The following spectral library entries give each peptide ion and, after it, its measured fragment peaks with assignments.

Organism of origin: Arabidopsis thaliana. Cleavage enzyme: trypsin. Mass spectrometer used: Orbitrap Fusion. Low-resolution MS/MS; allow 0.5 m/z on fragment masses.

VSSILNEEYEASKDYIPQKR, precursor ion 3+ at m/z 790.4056
129.2 : 0.137, 147.1 : 0.138, 159.1 : 0.285 [a2], 169.1 : 0.150, 171.2 : 0.100, 173.1 : 0.315,
175.0 : 0.166 [y1], 187.2 : 0.114 [b2], 213.1 : 0.121, 219.1 : 0.092, 225.2 : 0.110, 226.2 : 0.099,
238.2 : 0.109, 244.1 : 0.146, 256.2 : 0.270 [b3-H2O], 257.2 : 0.103, 270.1 : 0.166, 341.3 : 0.131,
369.2 : 0.164 [b4-H2O], 373.3 : 0.102, 389.2 : 0.125, 528.4 : 0.690 [y4], 529.4 : 0.171 [y4 13C], 642.3 : 0.096,
678.4 : 0.093, 747.4 : 0.119, 749.5 : 0.164 [y12++], 804.6 : 0.317 [y6], 805.6 : 0.190 [y6 13C], 806.7 : 0.104,
823.3 : 0.174, 878.6 : 0.205 [y14++], 879.5 : 0.235, 917.7 : 0.121, 919.0 : 0.109, 919.6 : 0.184 [y7],
920.7 : 0.131 [y7 13C], 925.4 : 0.130, 926.4 : 0.131, 927.2 : 0.133, 935.7 : 1.000 [y15++], 936.5 : 0.324,
973.8 : 0.100, 983.4 : 0.168, 984.2 : 0.228, 992.2 : 0.921 [y16++], 993.0 : 0.509, 998.1 : 0.094,
1036.6 : 0.112, 1047.7 : 0.103 [y8], 1048.9 : 0.322 [y17++], 1054.4 : 0.111, 1083.7 : 0.139, 1092.3 : 0.328 [y18++],
1093.4 : 0.517, 1094.1 : 0.127, 1134.7 : 0.177 [y9], 1135.8 : 0.514 [y19++], 1136.7 : 0.170, 1140.8 : 0.096,
1164.5 : 0.100 [b10], 1205.6 : 0.197 [y10], 1206.7 : 0.119 [y10 13C], 1455.6 : 0.101
Confidence: firm

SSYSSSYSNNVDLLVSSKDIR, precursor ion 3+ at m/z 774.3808
129.1 : 0.125, 136.1 : 1.000 [immonium Y], 147.1 : 0.105 [a2], 157.1 : 0.069, 175.1 : 0.186 [y1 or b2], 186.1 : 0.107,
223.1 : 0.188, 251.1 : 0.161, 288.2 : 0.528 [y2], 289.0 : 0.076, 320.2 : 0.402 [b3-H2O], 338.1 : 0.066 [b3],
362.0 : 0.057, 389.1 : 0.062, 403.2 : 0.058 [y3], 407.3 : 0.088, 425.2 : 0.093 [b4], 443.3 : 0.093,
531.4 : 0.098 [y4], 561.6 : 0.062, 618.4 : 0.065 [y5], 621.4 : 0.058, 678.5 : 0.059, 704.6 : 0.078,
705.5 : 0.242 [y6], 706.4 : 0.085 [y6 13C], 737.5 : 0.064, 743.2 : 0.091, 752.6 : 0.068, 757.1 : 0.077,
765.9 : 0.081, 772.4 : 0.072, 778.8 : 0.135, 780.6 : 0.189 [y14++], 781.4 : 0.076, 804.6 : 0.238 [y7],
805.6 : 0.067 [y7 13C], 862.7 : 0.200, 896.7 : 0.075 [y16-H2O++], 905.5 : 0.273 [y16++], 906.5 : 0.068, 907.1 : 0.074,
917.5 : 0.211 [y8], 918.5 : 0.100 [y8 13C], 919.2 : 0.080, 940.4 : 0.096, 948.8 : 0.099 [y17++], 949.7 : 0.239,
980.5 : 0.090, 983.4 : 0.076, 984.4 : 0.137, 986.7 : 0.061, 992.6 : 0.111 [y18++], 993.5 : 0.070,
1030.7 : 0.101 [y9], 1031.7 : 0.091, 1054.5 : 0.139, 1079.6 : 0.078, 1145.7 : 0.315 [y10], 1146.6 : 0.242 [y10 13C],
1147.8 : 0.092, 1244.7 : 0.065 [y11], 1246.7 : 0.061, 1273.6 : 0.058 [b12-H2O]
Confidence: firm

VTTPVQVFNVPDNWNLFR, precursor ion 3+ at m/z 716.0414
120.3 : 0.136, 136.2 : 0.070, 157.2 : 0.058 [y1-H2O], 169.0 : 0.077, 173.2 : 0.048 [a2], 175.1 : 0.087 [y1],
183.1 : 0.080 [b2-H2O], 185.1 : 0.114, 186.1 : 0.047, 199.2 : 0.055, 200.2 : 0.064, 201.2 : 0.064 [b2],
213.2 : 0.067, 228.1 : 0.043, 262.1 : 0.183, 284.2 : 0.094 [b3-H2O], 316.0 : 0.042, 322.2 : 0.075 [y2],
325.2 : 0.157, 326.2 : 0.063, 327.1 : 0.077, 424.2 : 0.092, 425.3 : 0.047, 426.3 : 0.047,
435.3 : 0.060 [y3], 514.3 : 0.063, 523.0 : 0.114, 525.3 : 0.042, 531.4 : 0.254 [y4-H2O or y8++], 532.1 : 0.077,
543.3 : 0.056 [b10++], 549.4 : 0.067 [y4], 571.3 : 0.054, 590.4 : 0.059, 608.4 : 0.057 [b6-H2O], 626.4 : 0.044 [b6],
627.3 : 0.043, 658.2 : 0.042, 685.4 : 0.085, 686.4 : 0.057, 688.5 : 0.043, 689.5 : 0.065,
690.4 : 0.042, 698.4 : 0.046, 707.4 : 0.056 [b7-H2O], 708.3 : 0.051, 725.5 : 0.092 [b7], 735.3 : 0.073 [y5],
777.4 : 0.044, 784.4 : 0.076, 786.4 : 0.045, 849.5 : 0.236 [y6], 850.5 : 0.112 [y6 13C], 924.7 : 0.047,
964.5 : 0.131 [y7], 965.5 : 0.101 [y7 13C], 986.6 : 0.070, 1044.5 : 0.086 [y8-NH3], 1061.5 : 1.000 [y8], 1062.5 : 0.569 [y8 13C],
1063.4 : 0.191, 1160.6 : 0.045 [y9], 1258.7 : 0.042, 1274.6 : 0.050 [y10]
Confidence: firm

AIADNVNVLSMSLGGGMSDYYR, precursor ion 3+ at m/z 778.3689
157.1 : 0.173 [a2 or y1-H2O], 159.1 : 0.058, 173.1 : 0.099, 175.1 : 0.057 [y1], 185.1 : 0.067 [b2], 186.2 : 0.053,
187.1 : 0.054, 201.1 : 0.076, 219.0 : 0.062, 288.1 : 0.100, 327.2 : 0.042, 401.1 : 0.057,
420.7 : 0.046, 489.4 : 0.055, 501.2 : 0.160 [y3], 502.3 : 0.065 [y3 13C], 514.4 : 0.045, 542.2 : 0.047,
584.3 : 0.041 [b6], 585.4 : 0.040, 616.2 : 0.066 [y4], 637.8 : 0.062, 645.7 : 0.044, 652.4 : 0.047,
671.4 : 0.048, 698.4 : 0.089 [b7], 699.5 : 0.057, 703.3 : 0.228 [y5], 704.4 : 0.090 [y5 13C], 721.5 : 0.054,
726.4 : 0.052, 756.7 : 0.064, 762.8 : 0.049, 765.0 : 0.072, 780.5 : 0.087, 797.4 : 0.215 [b8],
798.4 : 0.071 [b8 13C], 834.5 : 0.066 [y6], 835.4 : 0.042 [y6 13C], 866.4 : 0.052, 875.1 : 0.068, 891.3 : 0.117 [y7],
892.4 : 0.044, 910.5 : 0.050 [b9], 911.7 : 0.059, 948.4 : 0.278 [y8], 949.4 : 0.198 [y8 13C], 976.2 : 0.051,
979.5 : 0.075 [b10-H2O], 980.5 : 0.075, 987.4 : 0.061 [y9-H2O], 994.5 : 0.050, 995.5 : 0.080, 997.5 : 0.065 [b10],
998.5 : 0.063, 1005.4 : 1.000 [y9], 1006.4 : 0.428 [y9 13C], 1007.5 : 0.096, 1031.6 : 0.041, 1118.5 : 0.183 [y10],
1120.5 : 0.042, 1197.5 : 0.050, 1205.5 : 0.120 [y11], 1206.6 : 0.065 [y11 13C]
Confidence: firm

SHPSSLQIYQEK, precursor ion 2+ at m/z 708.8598
129.2 : 0.048 [y1-H2O], 136.0 : 0.031, 147.1 : 0.050 [y1], 152.0 : 0.041, 158.9 : 0.088, 166.0 : 0.074,
167.1 : 0.086, 179.2 : 0.041, 180.1 : 0.030, 185.1 : 0.026, 195.2 : 0.096, 197.2 : 0.210 [a2],
207.0 : 0.044 [b2-H2O], 208.1 : 0.235 [b2-NH3], 225.1 : 1.000 [b2], 226.2 : 0.089, 258.2 : 0.029 [y2-H2O], 276.2 : 0.036 [y2],
385.2 : 0.027, 387.3 : 0.027 [y3-NH3], 404.3 : 0.031 [y3], 495.4 : 0.038, 496.3 : 0.031, 513.3 : 0.108,
514.3 : 0.035, 533.2 : 0.027, 538.2 : 0.032, 567.3 : 0.130 [y4], 568.3 : 0.029 [y4 13C], 572.5 : 0.028,
575.6 : 0.029, 594.7 : 0.042, 596.9 : 0.107 [y10++], 597.6 : 0.032, 626.3 : 0.089, 627.4 : 0.028,
659.4 : 0.030, 670.8 : 0.027, 678.3 : 0.036, 680.4 : 0.094 [y5], 681.6 : 0.026 [y5 13C], 686.0 : 0.032,
700.2 : 0.071, 737.3 : 0.044 [b7], 789.5 : 0.044, 790.4 : 0.031, 791.4 : 0.037 [y6-NH3], 808.6 : 0.046 [y6],
850.5 : 0.045 [b8], 917.6 : 0.026, 918.4 : 0.038, 921.6 : 0.028 [y7], 1008.5 : 0.087 [y8], 1009.5 : 0.034 [y8 13C],
1013.7 : 0.025 [b9], 1046.5 : 0.031, 1047.5 : 0.029, 1095.6 : 0.102 [y9], 1096.6 : 0.062 [y9 13C], 1174.7 : 0.031 [y10-H2O],
1175.6 : 0.053 [y10-NH3], 1192.6 : 0.736 [y10], 1193.6 : 0.490 [y10 13C], 1194.6 : 0.026
Confidence: firm

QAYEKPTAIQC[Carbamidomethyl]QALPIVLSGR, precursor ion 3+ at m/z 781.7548
129.2 : 0.149, 130.1 : 0.052, 172.2 : 0.051 [a2], 175.3 : 0.051 [y1], 178.1 : 0.050, 182.1 : 0.050,
183.1 : 0.069 [b2-NH3], 200.1 : 0.067 [b2], 209.2 : 0.056, 289.2 : 0.079, 300.1 : 0.096, 319.1 : 0.061 [y3],
346.1 : 0.050, 371.2 : 0.059 [y7++], 401.2 : 0.045, 471.3 : 0.057, 492.3 : 0.066 [b4], 511.4 : 0.076,
531.5 : 0.126 [y5], 532.6 : 0.058 [y5 13C], 580.5 : 0.056, 602.3 : 0.068 [b5-H2O], 615.8 : 0.047, 644.6 : 0.053,
662.6 : 0.115 [y12-H2O++], 682.4 : 0.051, 689.0 : 0.061, 701.4 : 0.058, 723.3 : 0.050, 728.9 : 0.045,
736.6 : 0.087 [b13-H2O++ or b13-NH3++], 737.5 : 0.062, 741.4 : 1.000 [y7], 742.4 : 0.357 [y7 13C], 743.3 : 0.082, 766.6 : 0.046,
773.4 : 0.054, 799.3 : 0.046, 825.5 : 0.053, 839.3 : 0.094, 854.5 : 0.239 [y8], 855.6 : 0.098 [y8 13C],
872.4 : 0.048 [b8-NH3], 873.4 : 0.058, 878.5 : 0.062, 925.6 : 0.278 [y9], 926.7 : 0.122, 927.5 : 0.057,
935.5 : 0.069, 942.5 : 0.068, 943.5 : 0.049, 952.1 : 0.061, 984.5 : 0.056 [b9-H2O], 985.6 : 0.076 [b9-NH3],
1002.6 : 0.050 [b9], 1035.7 : 0.059, 1043.5 : 0.105, 1044.5 : 0.105, 1053.5 : 0.120 [y10], 1054.6 : 0.056 [y10 13C],
1113.7 : 0.049, 1144.5 : 0.058, 1213.7 : 0.091 [y11], 1214.7 : 0.059 [y11 13C]
Confidence: firm